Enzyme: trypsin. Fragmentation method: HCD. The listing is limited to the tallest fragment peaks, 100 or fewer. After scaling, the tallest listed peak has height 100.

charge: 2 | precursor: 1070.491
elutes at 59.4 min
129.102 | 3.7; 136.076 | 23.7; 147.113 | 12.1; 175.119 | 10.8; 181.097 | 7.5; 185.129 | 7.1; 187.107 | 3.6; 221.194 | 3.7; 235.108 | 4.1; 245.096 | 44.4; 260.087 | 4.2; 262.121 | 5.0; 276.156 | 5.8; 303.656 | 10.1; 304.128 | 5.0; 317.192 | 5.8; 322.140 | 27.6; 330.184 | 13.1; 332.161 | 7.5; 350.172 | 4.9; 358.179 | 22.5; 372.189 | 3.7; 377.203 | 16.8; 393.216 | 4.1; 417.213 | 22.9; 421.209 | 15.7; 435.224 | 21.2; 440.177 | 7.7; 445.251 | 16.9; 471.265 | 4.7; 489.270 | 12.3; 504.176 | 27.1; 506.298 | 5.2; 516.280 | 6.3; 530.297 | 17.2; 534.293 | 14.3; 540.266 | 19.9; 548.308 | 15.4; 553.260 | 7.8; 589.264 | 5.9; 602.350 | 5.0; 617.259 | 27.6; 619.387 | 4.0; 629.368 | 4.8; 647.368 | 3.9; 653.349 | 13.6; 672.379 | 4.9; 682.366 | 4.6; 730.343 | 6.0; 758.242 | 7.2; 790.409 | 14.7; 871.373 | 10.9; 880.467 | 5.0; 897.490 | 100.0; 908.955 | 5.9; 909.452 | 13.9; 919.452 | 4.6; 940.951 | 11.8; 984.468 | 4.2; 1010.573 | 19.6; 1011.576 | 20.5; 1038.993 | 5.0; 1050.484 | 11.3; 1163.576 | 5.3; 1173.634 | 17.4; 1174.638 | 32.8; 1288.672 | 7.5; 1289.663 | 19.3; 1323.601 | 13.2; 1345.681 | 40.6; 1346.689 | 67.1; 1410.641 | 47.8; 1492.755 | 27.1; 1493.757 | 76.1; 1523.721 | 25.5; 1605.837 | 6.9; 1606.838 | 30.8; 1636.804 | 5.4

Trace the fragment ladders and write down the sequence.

From precursor m/z 1070.491 and charge 2+, the neutral mass comes to 2138.967 Da.

From a start of water plus a proton (19.018), the y ions read from the C-terminal end:
y1 147.113: +128.095 = K
y2 276.156: +129.043 = E
y3 377.203: +101.047 = T
y4 540.266: +163.063 = Y
y5 653.349: +113.083 = L/I
y6 790.409: +137.060 = H
y7 919.452: +129.043 = E
y8 1050.484: +131.032 = M
y9 1163.576: +113.092 = L/I
y10 1323.601: +160.025 = C(+57.02)
y11 1410.641: +87.040 = S
y12 1523.721: +113.080 = L/I
y13 1636.804: +113.083 = L/I
Difference between MH+ and the last y ion: 503.17 = a gap, left open

b ions in order from the N-terminus, measured from a proton (1.007):
b? 260.087: +259.080 = maybe C(+57.02) + V, or M + Q; order not shown
b? 504.176: +244.089 = maybe D + E, or M(+15.99) + P; order not shown
b? 617.259: +113.083 = L/I
b? 730.343: +113.084 = L/I

These singly charged ions give only part of the sequence: {259.080}{244.089}LLSC(+57.02)LMEHLYTEK. L stands for leucine or isoleucine, which have the same mass.

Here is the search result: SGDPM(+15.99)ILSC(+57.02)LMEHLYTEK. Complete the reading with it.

259.080: SGD, 259.080 by calculation
244.089: PM(+15.99), 244.088 by calculation
The peptide's calculated mass is 2138.969 Da.

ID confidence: 0.99
Ions assigned: 147.113 (y1) | 276.156 (y2) | 377.203 (y3) | 540.266 (y4) | 653.349 (y5) | 790.409 (y6) | 919.452 (y7) | 1050.484 (y8) | 1163.576 (y9) | 1323.601 (y10) | 1410.641 (y11) | 1523.721 (y12) | 1636.804 (y13) | 940.951 (y15^2+) | 260.087 (b3) | 504.176 (b5) | 617.259 (b6) | 730.343 (b7) | 129.102 (y1-18) | 908.955 (y15-64^2+) | 440.177 (b5-64) | 553.260 (b6-64) | 589.264 (a6) | 358.179 (int PM(+15.99)I) | 471.265 (int PM(+15.99)IL) | 136.076 (Imm-Y)
Likely co-fragmented peptide: VSYALLFGDYLPQNIQAAR (2+, m/z 1070.07): 175.119 (y1) | 187.107 (b2) | 317.192 (y3) | 350.172 (b3) | 421.209 (b4) | 445.251 (y4) | 534.293 (b5) | 672.379 (y6) | 897.490 (y8) | 1010.573 (y9) | 1173.634 (y10) | 1288.672 (y11) | 1345.681 (y12) | 1492.755 (y13) | 1605.837 (y14)